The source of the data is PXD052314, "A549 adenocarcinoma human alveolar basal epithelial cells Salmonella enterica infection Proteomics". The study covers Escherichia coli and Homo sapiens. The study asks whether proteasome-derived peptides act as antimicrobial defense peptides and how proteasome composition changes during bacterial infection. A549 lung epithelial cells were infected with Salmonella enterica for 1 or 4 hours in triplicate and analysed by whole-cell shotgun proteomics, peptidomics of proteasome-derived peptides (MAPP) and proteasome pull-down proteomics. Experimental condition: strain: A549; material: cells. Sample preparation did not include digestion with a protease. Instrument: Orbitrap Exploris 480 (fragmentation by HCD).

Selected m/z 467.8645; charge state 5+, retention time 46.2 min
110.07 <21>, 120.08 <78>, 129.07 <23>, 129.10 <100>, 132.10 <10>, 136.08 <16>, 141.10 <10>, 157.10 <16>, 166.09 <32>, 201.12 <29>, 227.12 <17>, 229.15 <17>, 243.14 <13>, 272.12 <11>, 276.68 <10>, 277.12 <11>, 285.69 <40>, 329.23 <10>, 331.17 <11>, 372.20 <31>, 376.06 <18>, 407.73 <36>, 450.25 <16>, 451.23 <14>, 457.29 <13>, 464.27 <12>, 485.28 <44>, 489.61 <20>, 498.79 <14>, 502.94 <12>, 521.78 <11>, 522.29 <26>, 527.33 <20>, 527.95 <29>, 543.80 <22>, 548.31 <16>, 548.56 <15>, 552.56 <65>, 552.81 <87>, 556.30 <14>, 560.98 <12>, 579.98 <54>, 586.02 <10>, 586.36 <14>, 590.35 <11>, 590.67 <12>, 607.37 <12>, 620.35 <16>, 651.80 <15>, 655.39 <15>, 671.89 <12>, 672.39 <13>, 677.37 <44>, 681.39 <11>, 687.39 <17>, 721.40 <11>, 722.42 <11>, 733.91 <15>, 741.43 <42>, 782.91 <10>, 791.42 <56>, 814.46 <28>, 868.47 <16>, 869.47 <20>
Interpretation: GASRIIGVDINKDKFARAKEF
Chance of being right: 99%
Modified residues: none; Elemental formula: C104H171N31O30; Monoisotopic mass: 2334.2808 Da; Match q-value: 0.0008; Source protein: Alcohol dehydrogenase class-3 (ADH5, P11766); Residues whose order the peaks leave open: G1-A2, S3-R4, A16-E20
Matched peaks: 120.08 (imm. F), 129.07 (b2), 166.09 (y1), 243.14 (b5^2), 272.12 (int GVD), 277.12 (y2-H2O), 372.20 (b4), 457.29 (a5), 485.28 (b5), 489.61 (y12^3), 498.79 (y8^2), 527.95 (y13^3), 556.30 (y9^2), 560.98 (y14^3), 579.98 (y15^3), 620.35 (y10^2), 655.39 (b7), 677.37 (y11^2), 721.40 (y6), 733.91 (y12^2), 782.91 (y13-NH3^2), 791.42 (y13^2), 868.47 (y7)